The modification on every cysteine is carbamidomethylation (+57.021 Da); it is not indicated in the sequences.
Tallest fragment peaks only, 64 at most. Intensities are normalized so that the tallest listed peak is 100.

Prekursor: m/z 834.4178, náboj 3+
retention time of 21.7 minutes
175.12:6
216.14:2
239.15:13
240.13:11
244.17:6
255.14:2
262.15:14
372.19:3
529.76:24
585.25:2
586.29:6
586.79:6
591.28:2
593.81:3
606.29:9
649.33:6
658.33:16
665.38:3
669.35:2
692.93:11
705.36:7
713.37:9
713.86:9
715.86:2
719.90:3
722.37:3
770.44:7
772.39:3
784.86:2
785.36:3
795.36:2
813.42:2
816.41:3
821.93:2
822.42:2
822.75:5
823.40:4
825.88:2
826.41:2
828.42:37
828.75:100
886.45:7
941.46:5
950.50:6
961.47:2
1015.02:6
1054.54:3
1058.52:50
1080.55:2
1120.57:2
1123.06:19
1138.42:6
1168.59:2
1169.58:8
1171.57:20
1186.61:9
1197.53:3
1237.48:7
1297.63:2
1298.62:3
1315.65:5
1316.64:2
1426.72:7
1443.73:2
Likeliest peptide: QKSEEKEVLDEKPQQVSQESR, probability 0.99
PTMs: none
Molecular formula: C103H173N31O41
Cleavages seen: 15 of 20
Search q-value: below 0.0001
Precursor neutral mass: 2500.232 Da
Identified fragments: y(1) = 175.12 | b(2)-18 = 239.15 | b(2)-17 = 240.13 | y(2) = 262.15 | y(9)(2+) = 529.76 | b(5)-17 = 585.25 | y(10)(2+) = 593.81 | y(5) = 606.29 | b(11)-18(2+) = 649.33 | b(11)(2+) = 658.33 | y(6) = 705.36 | b(12)-18(2+) = 713.37 | b(12)-17(2+) = 713.86 | y(12)(2+) = 715.86 | b(12)(2+) = 722.37 | y(13)(2+) = 772.39 | y(14)-17(2+) = 813.42 | y(14)(2+) = 821.93 | b(14)-17(2+) = 826.41 | precursor-18(3+) = 828.42 | precursor-17(3+) = 828.75 | y(15)(2+) = 886.45 | b(8)-17 = 941.46 | y(16)(2+) = 950.50 | y(8) = 961.47 | y(17)(2+) = 1015.02 | b(9)-17 = 1054.54 | y(9) = 1058.52 | b(19)(2+) = 1120.57 | y(19)(2+) = 1123.06 | b(10)-18 = 1168.59 | b(10)-17 = 1169.58 | b(10) = 1186.61 | b(11)-18 = 1297.63 | b(11)-17 = 1298.62 | b(11) = 1315.65 | b(12)-17 = 1426.72 | b(12) = 1443.73

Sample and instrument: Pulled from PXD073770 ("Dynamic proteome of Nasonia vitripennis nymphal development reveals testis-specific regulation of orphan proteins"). The origin of the sample is Nasonia vitripennis. The protease used was trypsin. Measurements were performed with Q Exactive HF as the instrument.